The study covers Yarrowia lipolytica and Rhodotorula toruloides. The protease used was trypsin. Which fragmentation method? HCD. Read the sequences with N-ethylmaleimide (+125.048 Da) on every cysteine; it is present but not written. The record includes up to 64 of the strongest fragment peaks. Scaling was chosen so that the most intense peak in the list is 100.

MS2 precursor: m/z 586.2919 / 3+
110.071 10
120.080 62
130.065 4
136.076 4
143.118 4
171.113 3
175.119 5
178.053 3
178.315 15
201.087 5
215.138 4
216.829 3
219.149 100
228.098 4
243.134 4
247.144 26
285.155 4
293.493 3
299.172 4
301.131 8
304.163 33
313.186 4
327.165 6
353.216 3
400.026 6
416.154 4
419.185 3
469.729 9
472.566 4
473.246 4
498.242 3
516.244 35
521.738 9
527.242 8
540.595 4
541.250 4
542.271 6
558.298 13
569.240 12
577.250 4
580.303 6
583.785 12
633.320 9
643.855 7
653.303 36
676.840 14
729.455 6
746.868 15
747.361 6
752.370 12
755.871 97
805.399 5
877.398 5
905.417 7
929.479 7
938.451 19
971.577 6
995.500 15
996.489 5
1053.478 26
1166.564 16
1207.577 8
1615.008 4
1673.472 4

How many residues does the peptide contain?
Its length is 15 residues.

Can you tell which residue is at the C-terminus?
R, arginine.

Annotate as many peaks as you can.
y1 at 175.119 | y3 at 419.185 | y4 at 516.244 | y5 at 653.303 | y6 at 752.370 | y7 at 938.451 | y7^2 at 469.729 | y8 at 1053.478 | y8^2 at 527.242 | y9 at 1166.564 | y9^2 at 583.785 | y10^2 at 633.320 | y11^2 at 676.840 | y13^2 at 755.871 | y14^2 at 805.399 | b2 at 247.144 | b3 at 304.163 | y13-H2O^2 at 746.868 | y13-NH3^2 at 747.361 | a2 at 219.149 | Imm-H at 110.071 | Imm-F at 120.080

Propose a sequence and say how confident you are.
FVGTSVLDWVHPDER
ID confidence: confident, 99%
Alternative assignments: none close

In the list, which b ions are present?
b2 and b3.

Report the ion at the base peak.
For m/z 219.149, the assignment is a2: the first 2 residues (FV), charge 1+, minus CO.